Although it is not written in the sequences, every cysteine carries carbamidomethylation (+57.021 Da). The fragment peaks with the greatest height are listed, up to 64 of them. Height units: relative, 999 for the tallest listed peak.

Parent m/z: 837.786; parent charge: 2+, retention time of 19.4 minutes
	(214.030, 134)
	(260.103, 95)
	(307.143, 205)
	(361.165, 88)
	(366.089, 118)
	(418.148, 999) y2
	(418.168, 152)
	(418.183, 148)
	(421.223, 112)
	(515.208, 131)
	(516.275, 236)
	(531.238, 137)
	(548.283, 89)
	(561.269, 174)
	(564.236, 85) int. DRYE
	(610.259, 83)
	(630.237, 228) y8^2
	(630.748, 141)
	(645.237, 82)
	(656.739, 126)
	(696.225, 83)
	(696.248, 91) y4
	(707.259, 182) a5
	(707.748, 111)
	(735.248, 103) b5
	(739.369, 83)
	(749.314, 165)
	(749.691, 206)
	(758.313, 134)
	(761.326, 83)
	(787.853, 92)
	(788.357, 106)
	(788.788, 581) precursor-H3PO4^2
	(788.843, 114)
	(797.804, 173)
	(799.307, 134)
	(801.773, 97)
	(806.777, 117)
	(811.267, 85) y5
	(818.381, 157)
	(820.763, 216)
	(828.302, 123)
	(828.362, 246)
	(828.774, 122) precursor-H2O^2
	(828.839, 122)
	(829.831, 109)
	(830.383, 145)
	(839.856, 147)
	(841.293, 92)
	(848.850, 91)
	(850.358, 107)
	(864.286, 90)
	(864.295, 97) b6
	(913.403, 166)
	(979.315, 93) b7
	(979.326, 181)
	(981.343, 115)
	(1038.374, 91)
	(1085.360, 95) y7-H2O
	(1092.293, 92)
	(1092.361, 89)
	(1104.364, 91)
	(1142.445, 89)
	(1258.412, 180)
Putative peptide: GY(+79.97)DRYEDYDY(+79.97)R [85%]
Formula: C67H89N17O30P2
Calculated mass: 1673.5436 Da
Share of listed intensity explained: 29%
Cleavages seen: 5 of 10
Protein's organism: Homo sapiens
Measured neutral mass: 1673.557 Da

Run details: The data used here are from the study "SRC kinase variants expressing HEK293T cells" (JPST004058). The sample originates from Homo sapiens. Sample details: strain: HEK293T; material: cell lysate; extract: TiO2 phosphopeptide enrichment. Proteolysis: trypsin.